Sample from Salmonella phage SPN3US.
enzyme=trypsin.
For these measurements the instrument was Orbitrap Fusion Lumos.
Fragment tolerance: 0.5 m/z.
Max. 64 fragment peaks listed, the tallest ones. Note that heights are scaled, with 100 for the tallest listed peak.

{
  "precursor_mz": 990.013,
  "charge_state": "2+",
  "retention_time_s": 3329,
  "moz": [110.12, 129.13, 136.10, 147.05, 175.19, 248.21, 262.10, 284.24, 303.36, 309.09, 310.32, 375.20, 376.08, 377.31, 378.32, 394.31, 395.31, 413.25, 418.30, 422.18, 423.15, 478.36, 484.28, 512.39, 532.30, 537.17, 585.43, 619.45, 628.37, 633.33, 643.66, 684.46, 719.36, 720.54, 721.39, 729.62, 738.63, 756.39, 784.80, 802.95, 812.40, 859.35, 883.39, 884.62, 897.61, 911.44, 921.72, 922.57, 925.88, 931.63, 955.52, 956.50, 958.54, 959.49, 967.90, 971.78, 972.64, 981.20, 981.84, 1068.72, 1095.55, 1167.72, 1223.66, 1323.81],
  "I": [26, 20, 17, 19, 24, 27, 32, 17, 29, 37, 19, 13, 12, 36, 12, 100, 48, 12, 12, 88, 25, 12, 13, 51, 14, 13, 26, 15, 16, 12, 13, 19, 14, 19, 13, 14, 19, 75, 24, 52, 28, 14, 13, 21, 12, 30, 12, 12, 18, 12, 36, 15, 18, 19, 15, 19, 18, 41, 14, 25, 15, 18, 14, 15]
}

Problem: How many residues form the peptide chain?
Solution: It has 18 residues.

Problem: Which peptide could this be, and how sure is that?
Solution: TC(+57.02)IHGDQVLAQPLGADRK [0.99]

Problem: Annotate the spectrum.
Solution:
- imm. H, 110.12
- y1-H2O, 129.13
- y1, 147.05
- b2, 262.10
- y2, 303.36
- b3, 375.20
- y3, 418.30
- y9(2+), 478.36
- a4, 484.28
- b4, 512.39
- b6, 684.46
- y7, 756.39
- y15(2+), 802.95
- b7, 812.40
- a8, 883.39
- y8, 884.62
- b8, 911.44
- y9, 955.52
- y9 iso1, 956.50
- p-H2O(2+), 981.20
- y10, 1068.72
- b10, 1095.55
- y11, 1167.72
- b11, 1223.66

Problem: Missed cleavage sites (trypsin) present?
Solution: No cut occurred after R17, so the count is 1.

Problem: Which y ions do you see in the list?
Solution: y1, y2, y3, y7, y8, y9, y10, y11 and y15.

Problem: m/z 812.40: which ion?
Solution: The peak at m/z 812.40 is the ion b7, which here means the first 7 residues (TCIHGDQ), charge 1+.

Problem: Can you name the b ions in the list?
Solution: b2, b3, b4, b6, b7, b8, b10 and b11.